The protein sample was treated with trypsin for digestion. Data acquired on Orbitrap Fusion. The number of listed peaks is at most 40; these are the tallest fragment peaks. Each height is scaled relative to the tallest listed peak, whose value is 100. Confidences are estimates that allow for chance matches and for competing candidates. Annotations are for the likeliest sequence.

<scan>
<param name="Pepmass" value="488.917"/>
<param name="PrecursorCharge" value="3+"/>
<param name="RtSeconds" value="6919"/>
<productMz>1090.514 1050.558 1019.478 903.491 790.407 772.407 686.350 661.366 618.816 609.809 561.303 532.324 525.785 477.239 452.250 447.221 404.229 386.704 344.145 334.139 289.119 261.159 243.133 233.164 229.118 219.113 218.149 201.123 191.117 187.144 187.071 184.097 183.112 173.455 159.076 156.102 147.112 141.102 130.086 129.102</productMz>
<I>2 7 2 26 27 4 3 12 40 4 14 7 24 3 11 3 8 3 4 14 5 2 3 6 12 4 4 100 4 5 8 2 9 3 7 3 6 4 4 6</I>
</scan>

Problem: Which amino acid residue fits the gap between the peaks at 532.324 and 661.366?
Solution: The match is glutamate (E): gap 129.042, residue mass 129.043.

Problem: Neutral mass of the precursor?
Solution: 1463.729 Da, from (m/z − 1.00728) × 3.

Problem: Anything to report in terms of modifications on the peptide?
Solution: No, none to report.

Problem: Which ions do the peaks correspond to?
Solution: y1 at 147.112, y2 at 218.149, y3 at 404.229, y4 at 532.324, y5 at 661.366, y6 at 790.407, y7 at 903.491, y7++ at 452.250, y8 at 1050.558, y8++ at 525.785, y9++ at 561.303, y10++ at 618.816, b2 at 229.118, b3 at 344.145, y1-H2O at 129.102, y1-NH3 at 130.086, y6-H2O++ at 386.704, y10-H2O++ at 609.809, a2 at 201.123, internal DA-CO at 159.076, internal DA at 187.071, internal AF-CO at 191.117, internal AF at 219.113, internal FL-CO at 233.164, internal LE at 243.133, internal FL at 261.159, internal DAF at 334.139, internal LDAF at 447.221

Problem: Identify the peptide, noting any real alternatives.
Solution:
1. DLDAFLEEKWAK (prob. 0.99)

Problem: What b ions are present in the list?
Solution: b2 and b3.

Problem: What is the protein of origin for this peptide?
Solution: Elongation factor Ts (tsf, A0A3E2VHR4, Enterocloster citroniae), residues 109 to 120 (not unique: other genes encoding it, 1).

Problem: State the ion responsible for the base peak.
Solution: The m/z 201.123 peak is a2, meaning the first 2 residues (DL), charge 1+, minus CO.